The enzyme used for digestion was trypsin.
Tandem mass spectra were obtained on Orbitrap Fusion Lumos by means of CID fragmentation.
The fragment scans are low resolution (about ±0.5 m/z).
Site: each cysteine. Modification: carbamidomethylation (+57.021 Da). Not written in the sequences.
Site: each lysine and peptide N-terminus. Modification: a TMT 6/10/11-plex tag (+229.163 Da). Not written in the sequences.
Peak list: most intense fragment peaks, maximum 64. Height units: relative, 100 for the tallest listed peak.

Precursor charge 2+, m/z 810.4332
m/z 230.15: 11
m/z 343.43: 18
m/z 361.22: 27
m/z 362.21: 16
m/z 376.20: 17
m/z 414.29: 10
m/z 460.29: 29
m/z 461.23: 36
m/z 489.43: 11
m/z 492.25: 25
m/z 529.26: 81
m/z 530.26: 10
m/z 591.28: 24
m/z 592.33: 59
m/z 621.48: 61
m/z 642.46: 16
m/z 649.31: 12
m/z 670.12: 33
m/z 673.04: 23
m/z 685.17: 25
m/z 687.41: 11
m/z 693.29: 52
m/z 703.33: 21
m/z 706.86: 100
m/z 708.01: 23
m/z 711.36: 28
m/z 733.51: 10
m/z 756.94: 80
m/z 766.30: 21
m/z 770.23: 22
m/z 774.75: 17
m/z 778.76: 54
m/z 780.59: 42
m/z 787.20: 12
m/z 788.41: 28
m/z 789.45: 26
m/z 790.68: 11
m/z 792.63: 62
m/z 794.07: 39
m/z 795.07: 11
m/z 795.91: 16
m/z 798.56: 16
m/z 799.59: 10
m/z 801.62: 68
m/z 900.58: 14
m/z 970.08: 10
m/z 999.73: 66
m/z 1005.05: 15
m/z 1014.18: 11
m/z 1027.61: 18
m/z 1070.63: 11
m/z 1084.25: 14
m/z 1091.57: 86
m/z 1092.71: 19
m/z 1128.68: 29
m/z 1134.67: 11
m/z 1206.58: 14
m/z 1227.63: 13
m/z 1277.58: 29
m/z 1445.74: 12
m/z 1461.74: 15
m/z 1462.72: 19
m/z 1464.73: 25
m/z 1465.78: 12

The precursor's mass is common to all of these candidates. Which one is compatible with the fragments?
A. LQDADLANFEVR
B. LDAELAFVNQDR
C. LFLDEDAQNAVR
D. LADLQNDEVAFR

Option D: LADLQNDEVAFR. The matched b and y ions number 4 for A, 6 for B, 3 for C and 15 for D.

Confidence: very high, 99%
Peak labels:
| m/z | ion |
|---|---|
| 343.43 | b1 |
| 376.20 | y3-17 |
| 414.29 | b2 |
| 492.25 | y4 |
| 529.26 | b3 |
| 530.26 | b3 iso1 |
| 621.48 | y5 |
| 642.46 | b4 |
| 770.23 | b5 |
| 801.62 | prec-18^2+ |
| 999.73 | b7 |
| 1091.57 | y9 |
| 1092.71 | y9 iso1 |
| 1128.68 | b8 |
| 1206.58 | y10 |
| 1227.63 | b9 |
| 1277.58 | y11 |
| 1445.74 | b11 |